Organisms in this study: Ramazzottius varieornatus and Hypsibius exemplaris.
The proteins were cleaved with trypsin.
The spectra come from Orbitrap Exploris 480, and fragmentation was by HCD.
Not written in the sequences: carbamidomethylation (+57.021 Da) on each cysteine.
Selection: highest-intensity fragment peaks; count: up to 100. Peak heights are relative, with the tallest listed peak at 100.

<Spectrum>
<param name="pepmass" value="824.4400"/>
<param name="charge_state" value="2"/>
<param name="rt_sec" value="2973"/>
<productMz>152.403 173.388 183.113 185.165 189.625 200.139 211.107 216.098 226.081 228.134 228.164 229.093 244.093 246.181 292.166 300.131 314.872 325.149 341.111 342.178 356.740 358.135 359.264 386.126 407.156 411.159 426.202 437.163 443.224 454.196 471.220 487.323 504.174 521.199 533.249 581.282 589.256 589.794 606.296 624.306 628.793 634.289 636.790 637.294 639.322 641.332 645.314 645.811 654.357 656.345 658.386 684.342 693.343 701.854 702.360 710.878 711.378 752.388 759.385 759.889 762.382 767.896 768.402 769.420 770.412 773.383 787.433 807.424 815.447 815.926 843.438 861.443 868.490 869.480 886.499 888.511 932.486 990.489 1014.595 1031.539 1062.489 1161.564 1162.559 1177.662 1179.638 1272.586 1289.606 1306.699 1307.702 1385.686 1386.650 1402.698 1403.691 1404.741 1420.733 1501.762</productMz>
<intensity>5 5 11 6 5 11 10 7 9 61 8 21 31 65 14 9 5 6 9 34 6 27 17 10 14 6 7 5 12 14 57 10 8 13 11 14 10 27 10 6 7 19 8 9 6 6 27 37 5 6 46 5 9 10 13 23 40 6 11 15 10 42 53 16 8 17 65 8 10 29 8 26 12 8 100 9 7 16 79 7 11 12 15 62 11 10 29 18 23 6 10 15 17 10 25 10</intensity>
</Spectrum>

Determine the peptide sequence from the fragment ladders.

For the precursor at m/z 824.4400 in charge state 2+, the neutral mass is 1646.865 Da.

Beginning at water plus a proton (19.018), read the y ions from the C-terminus:
y2 246.181: +227.163 = a gap consistent with K + V
y3 359.264: +113.083 = L/I
y4 487.323: +128.059 = Q
y6 658.386: +171.063 = a gap consistent with G + N
y7 787.433: +129.047 = E
y8 886.499: +99.066 = V
y9 1014.595: +128.096 = K
y10 1177.662: +163.067 = Y
y11 1306.699: +129.037 = E
y12 1420.733: +114.034 = N
How far from the last y ion to MH+? 227.14 = a gap consistent with A + R, or L/I + N, or Q + V

Start at 1.007 (a proton) and follow the b series from the N-terminus:
b2 228.134: +227.127 = a gap consistent with A + R, or L/I + N, or Q + V
b3 342.178: +114.044 = N
b4 471.220: +129.042 = E
b5 634.289: +163.069 = Y
b6 762.382: +128.093 = K
b7 861.443: +99.061 = V
b8 990.489: +129.046 = E
b10 1161.564: +171.075 = a gap consistent with G + N
b11 1289.606: +128.042 = Q
b12 1402.698: +113.092 = L/I
b13 1501.762: +99.064 = V
Final b -> MH+ less water: 128.10 = K

Sequence with mass gaps: [gap 227.127]NEYKVE[gap 171.075]QLVK. L = Leu or Ile.

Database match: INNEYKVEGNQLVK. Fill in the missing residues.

IN accounts for the 227.127 gap (calc. 227.127).
GN accounts for the 171.075 gap (calc. 171.064).
The whole peptide comes to 1646.863 Da, against 1646.865 measured.

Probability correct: 99%
Assignments: 200.139 (a2), 211.107 (b2-NH3), 216.098 (int NE-CO), 226.081 (int NE-H2O), 228.134 (b2), 229.093 (int NN), 244.093 (int NE), 246.181 (y2), 292.166 (int YK), 300.131 (int GNQ), 325.149 (b3-NH3), 342.178 (b3), 358.135 (int NNE), 359.264 (y3), 407.156 (int NEY), 443.224 (a4), 454.196 (b4-NH3), 471.220 (b4), 487.323 (y4), 521.199 (int NNEY), 581.282 (b10++), 634.289 (b5), 636.790 (b11-NH3++), 637.294 (b11-NH3++ M+1), 645.314 (b11++), 645.811 (b11++ M+1), 658.386 (y6), 693.343 (b12-NH3++), 701.854 (b12++), 702.360 (y12-NH3++), 710.878 (y12++), 759.385 (y13-NH3++), 759.889 (y13-NH3++ M+1), 762.382 (b6), 767.896 (y13++), 768.402 (y13++ M+1), 769.420 (y7-H2O), 770.412 (y7-NH3), 787.433 (y7), 815.447 (p-H2O++), 815.926 (p-NH3++), 843.438 (b7-H2O), 861.443 (b7), 868.490 (y8-H2O), 869.480 (y8-NH3), 886.499 (y8), 990.489 (b8), 1014.595 (y9), 1161.564 (b10), 1162.559 (b10 M+1), 1177.662 (y10), 1272.586 (b11-NH3), 1289.606 (b11), 1306.699 (y11), 1307.702 (y11 M+1), 1385.686 (b12-NH3), 1402.698 (b12), 1403.691 (b12 M+1), 1420.733 (y12), 1501.762 (b13)